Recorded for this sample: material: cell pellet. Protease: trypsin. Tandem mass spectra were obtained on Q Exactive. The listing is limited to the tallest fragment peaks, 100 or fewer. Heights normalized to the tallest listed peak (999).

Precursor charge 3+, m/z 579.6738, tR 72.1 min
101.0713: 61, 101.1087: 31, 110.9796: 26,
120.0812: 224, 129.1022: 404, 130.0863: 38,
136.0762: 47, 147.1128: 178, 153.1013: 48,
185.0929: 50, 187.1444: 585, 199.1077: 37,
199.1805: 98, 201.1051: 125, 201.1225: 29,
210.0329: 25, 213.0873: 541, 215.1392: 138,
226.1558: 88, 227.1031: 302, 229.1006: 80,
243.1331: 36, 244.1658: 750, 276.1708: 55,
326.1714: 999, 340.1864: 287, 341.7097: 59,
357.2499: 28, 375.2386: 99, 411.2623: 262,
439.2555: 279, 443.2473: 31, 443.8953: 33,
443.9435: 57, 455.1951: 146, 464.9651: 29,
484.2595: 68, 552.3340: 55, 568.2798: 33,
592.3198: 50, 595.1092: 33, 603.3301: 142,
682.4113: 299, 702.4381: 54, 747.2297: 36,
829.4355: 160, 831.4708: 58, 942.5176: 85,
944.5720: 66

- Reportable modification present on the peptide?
  No reportable modification.

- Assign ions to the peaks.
  147.11 → y1 +K
244.17 → y2 +P
357.25 → y3 +I
682.41 → y6 +PDL
341.71 → y6 2+
276.17 → b2 +FK
375.24 → b3 +V
603.33 → b5 +PM
829.44 → b7 +PE
942.52 → b8 +L
129.10 → y1-H2O
130.09 → y1-NH3
226.16 → y2-H2O
326.17 → IPD internal
340.19 → PEL internal
439.26 → LIPD internal
455.20 → PMPE internal
568.28 → PMPEL internal
101.11 → immonium K
120.08 → immonium F

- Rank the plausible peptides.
  #1 FKVPMPELIPDLIPK (0.99)

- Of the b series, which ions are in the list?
  b2, b3, b5, b7 and b8.

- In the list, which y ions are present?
  y1, y2, y3 and y6.

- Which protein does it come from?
  inorganic diphosphatase (TPHV1_510063, A0A0B7H255, Treponema phagedenis), residues 68 to 82 (not unique: other genes encoding it, 1).

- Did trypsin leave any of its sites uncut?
  1; cleavage was missed after K2.